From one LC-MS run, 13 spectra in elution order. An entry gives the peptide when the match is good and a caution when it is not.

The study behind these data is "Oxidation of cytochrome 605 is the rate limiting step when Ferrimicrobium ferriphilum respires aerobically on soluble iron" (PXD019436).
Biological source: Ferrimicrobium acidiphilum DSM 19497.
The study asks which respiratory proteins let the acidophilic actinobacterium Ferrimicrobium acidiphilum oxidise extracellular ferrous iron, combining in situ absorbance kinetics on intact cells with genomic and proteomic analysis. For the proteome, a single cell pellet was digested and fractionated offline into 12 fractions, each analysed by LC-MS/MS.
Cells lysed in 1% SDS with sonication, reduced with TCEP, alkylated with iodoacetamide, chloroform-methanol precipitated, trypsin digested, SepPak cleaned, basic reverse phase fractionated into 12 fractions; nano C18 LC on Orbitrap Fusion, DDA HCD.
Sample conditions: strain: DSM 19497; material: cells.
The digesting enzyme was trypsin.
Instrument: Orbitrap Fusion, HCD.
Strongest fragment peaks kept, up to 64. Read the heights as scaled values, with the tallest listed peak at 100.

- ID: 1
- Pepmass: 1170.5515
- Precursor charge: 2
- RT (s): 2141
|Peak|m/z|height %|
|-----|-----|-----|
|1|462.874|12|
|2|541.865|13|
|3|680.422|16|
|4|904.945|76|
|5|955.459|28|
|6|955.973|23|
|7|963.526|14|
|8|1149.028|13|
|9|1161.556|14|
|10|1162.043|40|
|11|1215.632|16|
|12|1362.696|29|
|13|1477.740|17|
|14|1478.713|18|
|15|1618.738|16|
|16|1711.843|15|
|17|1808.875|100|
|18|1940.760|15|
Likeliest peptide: ATQ[Deamidated]ETPSFDFDDLKQEVVNR, probability 0.85; or another sequence or form, probability 0.15
Chemical formula: C101H154N26O38; Organism: Ferrimicrobium acidiphilum
Fragment matches:
y15^2: 904.945
y16^2: 955.459
parent-18^2: 1161.556
parent-17^2: 1162.043
y10: 1215.632
y11: 1362.696
y12: 1477.740
y14: 1711.843
y15: 1808.875

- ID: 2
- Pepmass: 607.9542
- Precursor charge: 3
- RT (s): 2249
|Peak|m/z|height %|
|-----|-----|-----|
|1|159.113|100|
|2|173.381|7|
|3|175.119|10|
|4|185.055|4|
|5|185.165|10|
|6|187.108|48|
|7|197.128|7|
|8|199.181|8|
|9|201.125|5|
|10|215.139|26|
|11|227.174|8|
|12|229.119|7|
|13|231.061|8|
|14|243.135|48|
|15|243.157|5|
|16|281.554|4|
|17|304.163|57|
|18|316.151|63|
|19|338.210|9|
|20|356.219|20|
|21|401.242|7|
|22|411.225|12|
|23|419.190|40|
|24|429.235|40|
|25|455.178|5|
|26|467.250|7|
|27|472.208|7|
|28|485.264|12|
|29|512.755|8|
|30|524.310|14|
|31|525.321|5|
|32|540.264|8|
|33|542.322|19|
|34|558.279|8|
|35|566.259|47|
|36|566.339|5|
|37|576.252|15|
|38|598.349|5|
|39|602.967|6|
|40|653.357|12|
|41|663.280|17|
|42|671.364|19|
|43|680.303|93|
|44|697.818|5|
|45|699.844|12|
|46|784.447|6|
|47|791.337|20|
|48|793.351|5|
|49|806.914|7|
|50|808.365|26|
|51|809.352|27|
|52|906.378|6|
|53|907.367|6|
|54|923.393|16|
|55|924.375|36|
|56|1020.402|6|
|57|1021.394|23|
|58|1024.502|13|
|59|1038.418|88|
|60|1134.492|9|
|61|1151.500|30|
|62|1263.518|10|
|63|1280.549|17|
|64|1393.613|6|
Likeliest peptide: SVEILELN[Deamidated]DQNFDER, probability 0.55; or SVEILELNDQ[Deamidated]NFDER, probability 0.40
Organism: Ferrimicrobium acidiphilum
Fragment matches (top candidate):
a2: 159.113
y1: 175.119
b2: 187.108
int. IL-28: 199.181
int. VE-28: 201.125
int. EI-28: 215.139
int. IL: 227.174
int. VE: 229.119
int. N[Deamidated]D: 231.061
int. EI: 243.135
y2: 304.163
b3: 316.151
int. EIL-18: 338.210
int. EIL: 356.219
a4: 401.242
b4-18: 411.225
y3: 419.190
b4: 429.235
int. LN[Deamidated]DQ: 472.208
int. EILE: 485.264
b5-18: 524.310
b5: 542.322
y4: 566.259
y9^2: 576.252
b6-18: 653.357
y5-17: 663.280
b6: 671.364
y5: 680.303
b7: 784.447
y6-17: 791.337
y6: 808.365
y7: 923.393
y8-18: 1020.402
y8-17: 1021.394
y8: 1038.418
y9: 1151.500
y10-17: 1263.518
y10: 1280.549
y11: 1393.613

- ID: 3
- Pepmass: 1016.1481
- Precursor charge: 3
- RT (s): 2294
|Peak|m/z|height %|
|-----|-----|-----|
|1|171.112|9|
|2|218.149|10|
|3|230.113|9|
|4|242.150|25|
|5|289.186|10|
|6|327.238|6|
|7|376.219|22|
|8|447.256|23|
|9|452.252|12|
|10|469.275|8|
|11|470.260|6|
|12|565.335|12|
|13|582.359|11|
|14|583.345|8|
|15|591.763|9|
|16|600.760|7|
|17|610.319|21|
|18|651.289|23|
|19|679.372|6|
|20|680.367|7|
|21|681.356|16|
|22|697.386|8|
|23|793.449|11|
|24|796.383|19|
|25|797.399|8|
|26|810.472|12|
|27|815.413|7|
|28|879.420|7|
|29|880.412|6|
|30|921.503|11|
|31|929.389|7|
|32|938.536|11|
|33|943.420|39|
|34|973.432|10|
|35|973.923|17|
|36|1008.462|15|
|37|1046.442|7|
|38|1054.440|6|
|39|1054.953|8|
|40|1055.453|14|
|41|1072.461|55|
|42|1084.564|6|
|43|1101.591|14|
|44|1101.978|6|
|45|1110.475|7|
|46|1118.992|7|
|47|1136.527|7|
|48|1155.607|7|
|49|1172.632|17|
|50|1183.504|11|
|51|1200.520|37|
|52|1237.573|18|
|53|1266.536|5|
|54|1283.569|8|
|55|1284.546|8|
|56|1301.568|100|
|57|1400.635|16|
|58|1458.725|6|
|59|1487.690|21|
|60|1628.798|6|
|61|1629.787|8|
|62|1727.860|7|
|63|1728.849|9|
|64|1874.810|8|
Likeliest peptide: GLALN[Deamidated]LNLQYAN[Deamidated]GNTSVTQEM[Oxidation]DAYASAAK, probability 0.65; or GLALN[Deamidated]LNLQYANGN[Deamidated]TSVTQEM[Oxidation]DAYASAAK, probability 0.15; or GLALNLN[Deamidated]LQYAN[Deamidated]GNTSVTQEM[Oxidation]DAYASAAK, probability 0.10
Organism: Ferrimicrobium acidiphilum
Fragment matches (top candidate):
b2: 171.112
y2: 218.149
int. TQ: 230.113
b3: 242.150
y3: 289.186
y4: 376.219
y5: 447.256
b5-18: 452.252
int. LNLQ: 469.275
b5: 470.260
b6-18: 565.335
b6: 583.345
y11-18^2: 591.763
y11^2: 600.760
y6: 610.319
y12^2: 651.289
b7-18: 679.372
b7-17: 680.367
y7: 681.356
b7: 697.386
b8-17: 793.449
y8: 796.383
b8: 810.472
y9-64: 879.420
b9-17: 921.503
y18-17^2: 929.389
b9: 938.536
y9: 943.420
y19^2: 973.432
y10-64: 1008.462
y20-17^2: 1046.442
y20^2: 1054.953
y20^2 M+1: 1055.453
y10: 1072.461
b10-17: 1084.564
b10: 1101.591
y21-17^2: 1110.475
y21^2: 1118.992
y11-64: 1136.527
b11-17: 1155.607
b11: 1172.632
y11-17: 1183.504
y11: 1200.520
y12-64: 1237.573
y12-18: 1283.569
y12-17: 1284.546
y12: 1301.568
y13: 1400.635
b14: 1458.725
b16-18: 1628.798
b16-17: 1629.787
b17-18: 1727.860
b17-17: 1728.849
y18: 1874.810

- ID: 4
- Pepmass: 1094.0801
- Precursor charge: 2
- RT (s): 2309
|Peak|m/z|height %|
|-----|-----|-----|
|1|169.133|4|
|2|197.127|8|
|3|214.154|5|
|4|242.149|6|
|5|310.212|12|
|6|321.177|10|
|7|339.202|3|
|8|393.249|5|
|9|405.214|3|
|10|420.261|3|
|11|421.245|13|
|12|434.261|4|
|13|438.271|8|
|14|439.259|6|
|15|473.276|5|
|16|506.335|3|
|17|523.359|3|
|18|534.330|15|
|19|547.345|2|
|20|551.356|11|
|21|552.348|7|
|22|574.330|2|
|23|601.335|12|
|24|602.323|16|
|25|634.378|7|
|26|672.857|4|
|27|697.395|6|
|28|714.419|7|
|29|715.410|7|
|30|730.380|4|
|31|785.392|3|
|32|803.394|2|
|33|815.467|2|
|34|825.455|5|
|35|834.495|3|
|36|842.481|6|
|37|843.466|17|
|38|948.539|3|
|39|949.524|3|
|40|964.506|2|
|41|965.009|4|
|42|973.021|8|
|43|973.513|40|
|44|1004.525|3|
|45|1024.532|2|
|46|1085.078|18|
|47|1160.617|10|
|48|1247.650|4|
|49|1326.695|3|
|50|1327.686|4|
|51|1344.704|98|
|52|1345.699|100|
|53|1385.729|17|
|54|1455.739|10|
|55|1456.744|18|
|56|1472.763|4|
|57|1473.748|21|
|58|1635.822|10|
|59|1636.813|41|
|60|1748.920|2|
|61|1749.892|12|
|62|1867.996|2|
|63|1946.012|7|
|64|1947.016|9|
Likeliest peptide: QLPVIYQ[Deamidated]PSPDNSISLISSK, probability 0.99
Chemical formula: C98H159N23O33; Organism: Ferrimicrobium acidiphilum
Fragment matches:
int. PV-28: 169.133
int. PV: 197.127
a2: 214.154
b2: 242.149
int. LPV: 310.212
y3: 321.177
b3: 339.202
b4-18: 420.261
b4-17: 421.245
y4: 434.261
b4: 438.271
int. PVIY: 473.276
a5: 523.359
b5-17: 534.330
y5: 547.345
b5: 551.356
int. PVIYQ[Deamidated]: 602.323
y6: 634.378
y13^2: 672.857
b6-17: 697.395
b6: 714.419
a7: 815.467
b7-18: 825.455
y8: 834.495
b7: 843.466
y9: 948.539
y18-18^2: 964.506
y18-18^2 M+1: 965.009
y18^2: 973.513
parent-18^2: 1085.078
y11: 1160.617
y12: 1247.650
y13-18: 1326.695
y13-17: 1327.686
y13: 1344.704
y13 M+1: 1345.699
y14-18: 1455.739
y14: 1473.748
y15: 1636.813
y16: 1749.892
y18: 1946.012
y18 M+1: 1947.016

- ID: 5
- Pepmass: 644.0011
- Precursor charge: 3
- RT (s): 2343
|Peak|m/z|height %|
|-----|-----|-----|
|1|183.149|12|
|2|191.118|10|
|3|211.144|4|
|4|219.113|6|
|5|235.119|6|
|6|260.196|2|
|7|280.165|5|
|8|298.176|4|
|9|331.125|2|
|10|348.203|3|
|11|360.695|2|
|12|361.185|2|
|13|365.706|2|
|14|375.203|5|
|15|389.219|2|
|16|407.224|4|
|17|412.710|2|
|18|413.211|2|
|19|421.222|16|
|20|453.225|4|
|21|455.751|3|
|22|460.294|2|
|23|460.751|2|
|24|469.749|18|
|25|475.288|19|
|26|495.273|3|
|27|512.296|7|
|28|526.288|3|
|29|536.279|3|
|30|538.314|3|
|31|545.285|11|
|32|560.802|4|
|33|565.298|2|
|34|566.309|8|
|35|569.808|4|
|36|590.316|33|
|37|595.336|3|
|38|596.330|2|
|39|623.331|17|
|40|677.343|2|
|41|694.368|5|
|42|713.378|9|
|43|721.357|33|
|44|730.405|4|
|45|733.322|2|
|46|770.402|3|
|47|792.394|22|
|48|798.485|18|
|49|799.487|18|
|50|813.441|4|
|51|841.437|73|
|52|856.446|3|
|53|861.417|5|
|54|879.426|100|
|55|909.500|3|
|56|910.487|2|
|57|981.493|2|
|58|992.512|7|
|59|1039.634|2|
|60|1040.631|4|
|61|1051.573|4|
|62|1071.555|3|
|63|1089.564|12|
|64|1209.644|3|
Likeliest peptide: AFPHIFQPLSAMN[Deamidated]SQIK, probability 0.95
Chemical formula: C89H136N22O24S; Organism: Ferrimicrobium acidiphilum
Fragment matches:
int. PL-28: 183.149
a2: 191.118
int. PL: 211.144
b2: 219.113
int. PH: 235.119
y2: 260.196
int. PLS-18: 280.165
int. PLS: 298.176
int. N[Deamidated]SQ: 331.125
int. PHI: 348.203
y6^2: 361.185
int. IFQ: 389.219
b7-17^2: 412.710
b7-17^2 M+1: 413.211
b7^2: 421.222
b4: 453.225
b8^2: 469.749
y4: 475.288
int. FPHI: 495.273
b9^2: 526.288
y10-18^2: 536.279
a5: 538.314
y10^2: 545.285
b10-18^2: 560.802
b5: 566.309
b10^2: 569.808
y5: 590.316
int. PHIFQ: 623.331
b6: 713.378
y6: 721.357
y7: 792.394
a7: 813.441
b7: 841.437
y15^2: 856.446
y8-18: 861.417
y8: 879.426
y9: 992.512
b9: 1051.573
y10-18: 1071.555
y10: 1089.564
b11: 1209.644

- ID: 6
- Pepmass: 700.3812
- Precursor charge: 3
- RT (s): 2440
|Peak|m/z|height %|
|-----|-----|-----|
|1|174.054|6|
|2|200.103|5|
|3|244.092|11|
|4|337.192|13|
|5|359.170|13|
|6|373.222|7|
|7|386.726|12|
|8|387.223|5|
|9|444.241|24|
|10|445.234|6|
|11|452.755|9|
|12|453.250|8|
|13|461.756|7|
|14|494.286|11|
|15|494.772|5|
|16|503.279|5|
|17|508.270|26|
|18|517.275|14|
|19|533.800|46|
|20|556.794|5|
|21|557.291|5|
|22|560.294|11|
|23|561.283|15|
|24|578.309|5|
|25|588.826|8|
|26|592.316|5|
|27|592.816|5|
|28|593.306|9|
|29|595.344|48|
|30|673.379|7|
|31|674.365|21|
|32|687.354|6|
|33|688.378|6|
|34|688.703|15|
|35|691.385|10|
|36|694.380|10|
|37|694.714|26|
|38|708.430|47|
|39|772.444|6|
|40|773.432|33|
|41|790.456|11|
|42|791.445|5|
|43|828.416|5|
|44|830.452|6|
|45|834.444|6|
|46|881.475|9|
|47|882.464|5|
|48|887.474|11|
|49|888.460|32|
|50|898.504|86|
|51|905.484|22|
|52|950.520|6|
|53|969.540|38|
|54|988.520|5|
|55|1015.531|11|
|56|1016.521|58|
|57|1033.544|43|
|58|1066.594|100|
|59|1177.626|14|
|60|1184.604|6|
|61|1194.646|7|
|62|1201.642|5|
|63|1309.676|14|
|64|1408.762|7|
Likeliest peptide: QALQHLVDQPAW[Trp->Kynurenin]ITSFLK, probability 0.90
Chemical formula: C97H151N25O27; Organism: Ferrimicrobium acidiphilum
Fragment matches:
b2: 200.103
int. DQ: 244.092
b6-18^2: 337.192
int. PAW[Trp->Kynurenin]: 359.170
b7-18^2: 386.726
b7-17^2: 387.223
b8-18^2: 444.241
b8^2: 453.250
b9-18^2: 508.270
b9^2: 517.275
y9^2: 533.800
b10-18^2: 556.794
b10-17^2: 557.291
b5-18: 560.294
b5-17: 561.283
b5: 578.309
y10-18^2: 588.826
b11-18^2: 592.316
b11-18^2 M+1: 592.816
y5: 595.344
b6-18: 673.379
b6-17: 674.365
b12-18^2: 687.354
b6: 691.385
parent-18^3: 694.380
y6: 708.430
b7-18: 772.444
b7-17: 773.432
b7: 790.456
y7-17: 881.475
b8-18: 887.474
b8-17: 888.460
y7: 898.504
b8: 905.484
y16^2: 950.520
y8: 969.540
b9-18: 1015.531
b9-17: 1016.521
b9: 1033.544
y9: 1066.594
y10-17: 1177.626
b11-17: 1184.604
y10: 1194.646
b11: 1201.642
y11: 1309.676

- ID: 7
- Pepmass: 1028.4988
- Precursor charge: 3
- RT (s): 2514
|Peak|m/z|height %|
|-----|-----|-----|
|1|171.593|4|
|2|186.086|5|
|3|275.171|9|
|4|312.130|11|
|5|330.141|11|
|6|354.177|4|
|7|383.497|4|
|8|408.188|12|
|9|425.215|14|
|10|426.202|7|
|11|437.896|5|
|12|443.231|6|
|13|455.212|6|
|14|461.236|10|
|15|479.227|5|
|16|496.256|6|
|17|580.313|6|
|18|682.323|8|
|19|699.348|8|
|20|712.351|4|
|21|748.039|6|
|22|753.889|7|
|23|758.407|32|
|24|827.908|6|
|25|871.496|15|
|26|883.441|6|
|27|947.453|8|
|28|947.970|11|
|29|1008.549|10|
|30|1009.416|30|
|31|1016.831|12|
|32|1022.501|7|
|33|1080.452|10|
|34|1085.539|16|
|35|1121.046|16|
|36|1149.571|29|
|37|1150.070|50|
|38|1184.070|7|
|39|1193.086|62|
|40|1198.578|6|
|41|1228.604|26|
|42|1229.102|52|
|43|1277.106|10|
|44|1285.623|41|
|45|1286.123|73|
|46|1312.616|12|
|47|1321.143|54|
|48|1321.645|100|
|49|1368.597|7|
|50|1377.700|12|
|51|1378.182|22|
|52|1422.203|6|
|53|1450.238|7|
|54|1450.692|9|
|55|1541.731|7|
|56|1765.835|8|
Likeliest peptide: ANGSIANASGALYEW[Trp->Kynurenin]AGGYAFHLPTVADAGK, probability 0.75; or another sequence or form, probability 0.25
Fragment matches:
b2: 186.086
y3: 275.171
b4-18: 312.130
b4: 330.141
b5-18: 425.215
b5-17: 426.202
b5: 443.231
y5: 461.236
b6-18: 496.256
b8-17: 682.323
b8: 699.348
y8: 758.407
y9: 871.496
y18^2: 947.453
y10: 1008.549
parent-18^3: 1022.501
y20^2: 1085.539
y21^2: 1121.046
y22^2: 1149.571
y22^2 M+1: 1150.070
y23-18^2: 1184.070
y23^2: 1193.086
y24^2: 1228.604
y24^2 M+1: 1229.102
y25-17^2: 1277.106
y25^2: 1285.623
y25^2 M+1: 1286.123
y26-17^2: 1312.616
y26^2: 1321.143
y26^2 M+1: 1321.645
y27^2: 1377.700

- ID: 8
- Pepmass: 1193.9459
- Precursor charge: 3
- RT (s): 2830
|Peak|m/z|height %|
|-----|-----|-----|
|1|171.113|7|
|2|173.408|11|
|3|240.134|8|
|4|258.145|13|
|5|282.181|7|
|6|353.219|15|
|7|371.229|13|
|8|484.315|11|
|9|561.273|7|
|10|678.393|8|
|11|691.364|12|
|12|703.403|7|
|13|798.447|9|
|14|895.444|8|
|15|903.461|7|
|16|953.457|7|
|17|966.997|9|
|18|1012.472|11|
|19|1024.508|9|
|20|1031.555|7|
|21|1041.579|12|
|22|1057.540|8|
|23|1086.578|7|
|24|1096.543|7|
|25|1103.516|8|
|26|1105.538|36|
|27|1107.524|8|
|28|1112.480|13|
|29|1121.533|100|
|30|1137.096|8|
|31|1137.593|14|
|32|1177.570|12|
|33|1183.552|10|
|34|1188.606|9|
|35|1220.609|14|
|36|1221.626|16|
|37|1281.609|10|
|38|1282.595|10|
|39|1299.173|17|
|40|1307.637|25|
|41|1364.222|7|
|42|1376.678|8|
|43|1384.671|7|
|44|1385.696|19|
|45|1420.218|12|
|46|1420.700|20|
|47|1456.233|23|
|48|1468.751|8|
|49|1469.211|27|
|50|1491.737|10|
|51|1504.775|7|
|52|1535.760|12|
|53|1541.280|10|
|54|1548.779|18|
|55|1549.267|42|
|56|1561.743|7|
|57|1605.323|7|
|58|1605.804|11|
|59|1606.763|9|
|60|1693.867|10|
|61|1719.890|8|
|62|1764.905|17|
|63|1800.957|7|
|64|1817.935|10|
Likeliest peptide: AVSLLN[Deamidated]AAAGN[Deamidated]GIAHTMVAPALNLSVPM[Oxidation]WGLSGTEK, probability 0.60; or AVSLLNAAAGN[Deamidated]GIAHTMVAPALN[Deamidated]LSVPM[Oxidation]WGLSGTEK, probability 0.25; or another sequence or form, probability 0.15
Organism: Ferrimicrobium acidiphilum
Fragment matches (top candidate):
b2: 171.113
b3-18: 240.134
b3: 258.145
int. PAL: 282.181
b4-18: 353.219
b4: 371.229
b5: 484.315
y10^2: 561.273
y7: 691.364
b21^2: 966.997
b12-17: 1024.508
y10-64: 1057.540
y10-18: 1103.516
y10: 1121.533
b24^2: 1137.096
b13-17: 1137.593
y11: 1220.609
b26-17^2: 1221.626
y12: 1307.637
y27^2: 1384.671
y28^2: 1420.218
y13: 1420.700
y31^2: 1548.779
y32^2: 1605.323
b18: 1693.867
b19: 1764.905

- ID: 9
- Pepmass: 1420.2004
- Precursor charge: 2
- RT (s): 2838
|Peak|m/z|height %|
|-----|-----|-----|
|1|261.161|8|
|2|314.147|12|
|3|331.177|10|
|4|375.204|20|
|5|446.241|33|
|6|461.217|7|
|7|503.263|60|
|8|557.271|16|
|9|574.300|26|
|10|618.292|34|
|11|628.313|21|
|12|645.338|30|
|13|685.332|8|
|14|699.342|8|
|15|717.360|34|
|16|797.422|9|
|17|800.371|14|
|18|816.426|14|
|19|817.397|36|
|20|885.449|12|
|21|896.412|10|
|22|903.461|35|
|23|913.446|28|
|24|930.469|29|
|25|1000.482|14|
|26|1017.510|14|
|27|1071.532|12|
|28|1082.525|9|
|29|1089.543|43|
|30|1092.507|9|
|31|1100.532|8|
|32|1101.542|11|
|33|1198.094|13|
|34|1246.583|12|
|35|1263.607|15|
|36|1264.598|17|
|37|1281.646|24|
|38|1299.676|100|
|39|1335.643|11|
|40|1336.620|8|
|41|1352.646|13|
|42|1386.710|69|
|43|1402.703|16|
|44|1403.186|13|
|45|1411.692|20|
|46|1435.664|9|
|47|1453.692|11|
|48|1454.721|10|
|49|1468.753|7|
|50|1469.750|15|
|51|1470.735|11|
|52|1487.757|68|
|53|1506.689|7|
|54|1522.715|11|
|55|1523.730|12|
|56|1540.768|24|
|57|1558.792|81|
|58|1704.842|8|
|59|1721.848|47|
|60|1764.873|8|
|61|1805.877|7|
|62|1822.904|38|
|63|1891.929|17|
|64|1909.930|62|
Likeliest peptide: FLNAQAGDLSTYATSPIWSVVDGPW[Oxidation]K, probability 0.70; or another sequence or form, probability 0.30
Fragment matches:
b2: 261.161
int. NAQ: 314.147
y2-18: 331.177
b3: 375.204
b4: 446.241
y4: 503.263
b5-17: 557.271
b5: 574.300
y5: 618.292
b6-17: 628.313
b6: 645.338
b7-17: 685.332
y6-18: 699.342
y6: 717.360
y7: 816.426
y8-18: 885.449
y8: 903.461
b9-17: 913.446
b9: 930.469
b10-17: 1000.482
b10: 1017.510
y9-18: 1071.532
y9: 1089.543
b11-18: 1100.532
b12-18: 1263.607
b12-17: 1264.598
y11: 1299.676
b13: 1352.646
y12: 1386.710
parent-17^2: 1411.692
b14: 1453.692
y13-18: 1469.750
y13-17: 1470.735
y13: 1487.757
b15-18: 1522.715
b15-18 M+1: 1523.730
y14: 1558.792
y15-17: 1704.842
y15: 1721.848
y16-17: 1805.877
y16: 1822.904
y17-18: 1891.929
y17: 1909.930

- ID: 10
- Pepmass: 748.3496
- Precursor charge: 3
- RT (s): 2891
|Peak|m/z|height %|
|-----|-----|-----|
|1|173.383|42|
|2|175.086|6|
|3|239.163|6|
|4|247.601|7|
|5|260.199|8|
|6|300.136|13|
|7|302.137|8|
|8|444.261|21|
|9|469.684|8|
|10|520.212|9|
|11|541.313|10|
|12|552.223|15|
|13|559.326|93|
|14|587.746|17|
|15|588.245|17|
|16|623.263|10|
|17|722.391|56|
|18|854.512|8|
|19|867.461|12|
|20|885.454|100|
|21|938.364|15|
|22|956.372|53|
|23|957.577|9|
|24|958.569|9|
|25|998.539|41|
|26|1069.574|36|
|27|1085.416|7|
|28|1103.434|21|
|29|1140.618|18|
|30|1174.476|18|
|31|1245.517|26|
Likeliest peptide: SDVAM[Oxidation]YDSAFAALYYPW[Oxidation]IK, probability 0.65; or SDVAM[Oxidation]YDSAFAALYYP[Oxidation]WIK, probability 0.10; or another sequence or form, probability 0.25
Fragment matches (top candidate):
y2: 260.199
int. PW[Oxidation]: 300.136
b3: 302.137
y3-18: 444.261
b5: 520.212
y4-18: 541.313
y4: 559.326
y5: 722.391
y6: 885.454
b9-18: 938.364
b9: 956.372
y7: 998.539
y8: 1069.574
b10: 1103.434
y9: 1140.618
b11: 1174.476
b12: 1245.517

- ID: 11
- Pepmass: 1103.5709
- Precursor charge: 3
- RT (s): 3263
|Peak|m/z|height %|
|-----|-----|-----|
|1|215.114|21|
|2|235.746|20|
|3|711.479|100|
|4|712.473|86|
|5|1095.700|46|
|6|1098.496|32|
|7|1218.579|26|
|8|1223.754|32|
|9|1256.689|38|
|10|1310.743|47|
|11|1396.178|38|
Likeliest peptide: AMTTFSSQ[Deamidated]QVLMQAGVGM[Oxidation]LSQ[Deamidated]AQALPQLILK, probability 0.10; or AMTTFSSQ[Deamidated]QVLM[Oxidation]QAGVGMLSQ[Deamidated]AQALPQLILK, probability 0.05; or AM[Oxidation]TTFSSQQVLMQ[Deamidated]AGVGMLSQ[Deamidated]AQALPQLILK, probability 0.05; or AM[Oxidation]TTFSSQ[Deamidated]QVLMQAGVGMLSQ[Deamidated]AQALPQLILK, probability 0.05; or another sequence or form, probability 0.75
Fragment matches (top candidate):
y6: 711.479
y11: 1223.754
y12: 1310.743

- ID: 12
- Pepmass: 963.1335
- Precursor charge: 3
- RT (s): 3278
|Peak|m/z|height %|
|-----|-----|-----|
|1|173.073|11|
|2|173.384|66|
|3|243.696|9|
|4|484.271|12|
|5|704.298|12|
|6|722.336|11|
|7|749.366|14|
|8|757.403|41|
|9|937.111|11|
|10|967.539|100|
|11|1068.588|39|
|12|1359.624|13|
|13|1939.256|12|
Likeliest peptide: SYSPTWFTYN[Deamidated]ELSQ[Deamidated]ITPLPIAWDR, probability 0.45; or SYSPTWFTYN[Deamidated]ELSQITPLPIAWDR picked at isotope +1, probability 0.05; or another sequence or form, probability 0.50
Fragment matches (top candidate):
y8^2: 484.271
b6-18: 704.298
y6: 757.403
y8: 967.539
y9: 1068.588

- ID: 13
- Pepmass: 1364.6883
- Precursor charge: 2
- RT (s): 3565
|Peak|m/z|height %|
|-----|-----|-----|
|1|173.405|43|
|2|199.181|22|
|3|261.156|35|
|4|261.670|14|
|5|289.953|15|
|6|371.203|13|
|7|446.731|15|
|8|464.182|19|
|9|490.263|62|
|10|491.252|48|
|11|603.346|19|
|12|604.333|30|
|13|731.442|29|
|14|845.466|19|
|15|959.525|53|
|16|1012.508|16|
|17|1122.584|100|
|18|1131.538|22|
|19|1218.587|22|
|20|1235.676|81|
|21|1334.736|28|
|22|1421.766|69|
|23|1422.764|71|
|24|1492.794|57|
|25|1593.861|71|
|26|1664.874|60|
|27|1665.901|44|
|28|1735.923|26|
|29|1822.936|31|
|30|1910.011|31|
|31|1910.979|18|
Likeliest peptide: LIAYN[Deamidated]DQSSAATASVLYNQ[Deamidated]LITQNK, probability 0.35; or LIAYNDQ[Deamidated]SSAATASVLYNQ[Deamidated]LITQNK, probability 0.30; or LIAYN[Deamidated]DQSSAATASVLYNQLITQ[Deamidated]NK, probability 0.10; or LIAYNDQ[Deamidated]SSAATASVLYNQLITQ[Deamidated]NK, probability 0.05; or another sequence or form, probability 0.20
Fragment matches (top candidate):
a2: 199.181
y2: 261.156
y3-18: 371.203
y4: 490.263
y5: 603.346
y7: 845.466
y8: 959.525
y9: 1122.584
b12-18: 1218.587
y10: 1235.676
y11: 1334.736
y12: 1421.766
y12 M+1: 1422.764
y13: 1492.794
y14: 1593.861
y15: 1664.874
y16: 1735.923
y17: 1822.936
y18: 1910.011